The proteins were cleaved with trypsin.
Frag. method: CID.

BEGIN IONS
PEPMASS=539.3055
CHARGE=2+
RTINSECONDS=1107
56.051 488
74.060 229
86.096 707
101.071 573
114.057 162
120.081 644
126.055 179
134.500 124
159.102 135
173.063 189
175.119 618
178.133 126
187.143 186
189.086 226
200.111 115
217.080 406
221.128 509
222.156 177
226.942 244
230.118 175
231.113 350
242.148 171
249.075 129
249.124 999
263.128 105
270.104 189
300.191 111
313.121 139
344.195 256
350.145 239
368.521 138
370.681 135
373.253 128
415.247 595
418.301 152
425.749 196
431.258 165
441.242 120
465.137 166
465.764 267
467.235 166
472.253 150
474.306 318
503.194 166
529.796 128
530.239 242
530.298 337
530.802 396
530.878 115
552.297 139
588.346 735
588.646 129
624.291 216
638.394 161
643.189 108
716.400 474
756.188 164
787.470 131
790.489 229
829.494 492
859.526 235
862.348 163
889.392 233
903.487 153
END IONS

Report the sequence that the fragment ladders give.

The neutral mass calculated from the precursor m/z 539.3055 and charge 2+ is 1076.596 Da.

Start at 19.018 (water plus a proton) and follow the y series from the C-terminus:
y1 175.119: +156.101 = R
y3 373.253: +198.134 = maybe V + V
y4 474.306: +101.053 = T
y5 588.346: +114.040 = N
y6 716.400: +128.054 = Q
y7 829.494: +113.094 = L/I
Mass difference, last y ion to MH+: 248.11 = a gap that fits F + T (order open)

For the b series, read from the N-terminus and start from a proton (1.007):
b2 249.124: +248.117 = a gap that fits F + T (order open)
b? 903.487: +654.363 = residues not identified by this step
Delta mass, final b ion to full peptide (MH+ minus water): 156.11 = R

These singly charged ions give only part of the sequence: [gap 248.117]LQNT[gap 198.134]R. Mass does not tell L from I, so L stands for either.

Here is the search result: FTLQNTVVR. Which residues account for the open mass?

Gap 248.117 -> FT (248.116)
Gap 198.134 -> VV (198.137)
The peptide's calculated mass is 1076.598 Da.

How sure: 99%
Fragment ions: Imm-T = 74.06; Imm-L/I = 86.10; Imm-Q = 101.07; Imm-F = 120.08; y1 = 175.12; a2 = 221.13; b2-H2O = 231.11; internal-LQ = 242.15; b2 = 249.12; internal-TVV = 300.19; b3-H2O = 344.20; y3 = 373.25; y7++ = 415.25; y8++ = 465.76; b4-H2O = 472.25; y4 = 474.31; prec-H2O++ = 530.30; prec-NH3++ = 530.80; y5 = 588.35; y6 = 716.40; y7 = 829.49; b8 = 903.49